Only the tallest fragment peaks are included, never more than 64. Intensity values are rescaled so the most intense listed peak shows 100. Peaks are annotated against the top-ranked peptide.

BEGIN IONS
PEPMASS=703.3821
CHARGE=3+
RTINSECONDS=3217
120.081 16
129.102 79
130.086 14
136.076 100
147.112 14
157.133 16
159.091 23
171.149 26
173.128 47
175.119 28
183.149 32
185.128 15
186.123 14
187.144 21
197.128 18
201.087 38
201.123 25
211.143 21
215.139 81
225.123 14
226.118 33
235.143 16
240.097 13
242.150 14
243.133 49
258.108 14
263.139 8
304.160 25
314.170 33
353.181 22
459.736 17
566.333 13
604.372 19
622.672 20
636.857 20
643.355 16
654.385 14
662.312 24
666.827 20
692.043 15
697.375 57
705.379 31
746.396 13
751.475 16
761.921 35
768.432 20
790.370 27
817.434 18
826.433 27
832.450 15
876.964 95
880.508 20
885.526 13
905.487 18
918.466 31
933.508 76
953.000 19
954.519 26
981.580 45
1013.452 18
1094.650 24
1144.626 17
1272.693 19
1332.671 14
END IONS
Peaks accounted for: 175.12 (y_1) | 304.16 (y_2) | 662.31 (y_5) | 790.37 (y_6) | 918.47 (y_7) | 459.74 (y_7(2+)) | 1144.63 (y_9) | 1272.69 (y_10) | 705.38 (y_11(2+)) | 761.92 (y_12(2+)) | 826.43 (y_13(2+)) | 876.96 (y_14(2+)) | 933.51 (y_15(2+)) | 622.67 (y_15(3+)) | 243.13 (b_2) | 817.43 (y_13-H2O(2+)) | 225.12 (b_2-H2O) | 215.14 (a_2) | 697.38 (parent-H2O(3+))
Call: ELLTELHQLIKQTQEER [0.99]
Share of listed intensity explained: 40%
Bonds covered: 12 of 16
Measured neutral mass: 2107.124 Da

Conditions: Organism: Homo sapiens. The method of fragmentation was HCD.